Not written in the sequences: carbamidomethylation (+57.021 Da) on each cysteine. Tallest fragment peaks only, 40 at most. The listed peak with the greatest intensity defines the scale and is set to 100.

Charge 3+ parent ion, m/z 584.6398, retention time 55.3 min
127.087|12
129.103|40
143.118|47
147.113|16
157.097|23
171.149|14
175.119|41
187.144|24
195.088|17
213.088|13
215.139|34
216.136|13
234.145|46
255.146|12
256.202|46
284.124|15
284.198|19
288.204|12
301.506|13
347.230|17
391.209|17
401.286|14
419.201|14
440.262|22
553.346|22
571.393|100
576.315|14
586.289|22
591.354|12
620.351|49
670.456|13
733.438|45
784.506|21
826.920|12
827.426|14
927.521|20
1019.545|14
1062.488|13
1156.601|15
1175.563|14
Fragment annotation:
y1+ +K: 147.113
y2+ +S: 234.145
y3+ +I: 347.230
y5+ +LM: 591.354
y9+: 1019.545
y10+ +H: 1156.601
y16++: 826.920
b2+ +VG: 157.097
y2-H2O+: 216.136
a2+: 129.103
internal-PAD: 284.124
y16++ isotope: 827.426
Candidates:
- VGGPADVHELADLMISK | 0.99
Chemical formula: C76H126N20O25S; Explained intensity: 25%; Backbone bonds with an ion: 8 of 16; From protein: MBL fold metallo-hydrolase (OGH68_08480, A0ABY6I447); Protein positions: 9-25; Species: Streptomyces peucetius; Measured neutral mass: 1750.898 Da; Order not shown by the fragments: G3-V7, E9-D12, L13-M14

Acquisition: Species: Streptomyces peucetius subsp. caesius. Protease used: trypsin. The spectra come from Q Exactive HF, and fragmentation was by HCD.